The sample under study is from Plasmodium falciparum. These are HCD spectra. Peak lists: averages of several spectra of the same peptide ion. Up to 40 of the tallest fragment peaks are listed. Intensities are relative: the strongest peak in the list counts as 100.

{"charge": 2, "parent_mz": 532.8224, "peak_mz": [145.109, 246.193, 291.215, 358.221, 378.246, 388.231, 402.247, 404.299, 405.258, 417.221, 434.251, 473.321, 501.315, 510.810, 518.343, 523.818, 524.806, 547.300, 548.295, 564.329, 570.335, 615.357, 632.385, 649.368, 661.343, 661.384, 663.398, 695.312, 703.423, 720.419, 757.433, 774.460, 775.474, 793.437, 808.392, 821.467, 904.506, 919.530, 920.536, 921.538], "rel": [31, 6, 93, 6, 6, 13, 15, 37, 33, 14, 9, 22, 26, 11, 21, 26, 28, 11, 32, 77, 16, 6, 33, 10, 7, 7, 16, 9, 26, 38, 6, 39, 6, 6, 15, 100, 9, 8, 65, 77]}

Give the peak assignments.
291.22 (y1); 404.30 (y2); 564.33 (y3); 663.40 (y4); 720.42 (y5); 821.47 (y6); 402.25 (b3); 501.32 (b4); 661.34 (b5); 547.30 (y3-NH3); 473.32 (a4); 523.82 (parent-H2O²⁺); 145.11 (tag ion)

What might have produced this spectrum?
(itraq4)-VTGVC(cam)IK(itraq4)
Assignment confidence: 0.99

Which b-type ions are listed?
b3, b4 and b5.

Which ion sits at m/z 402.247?
For m/z 402.247, the assignment is b3: the first 3 residues (VTG), charge 1+.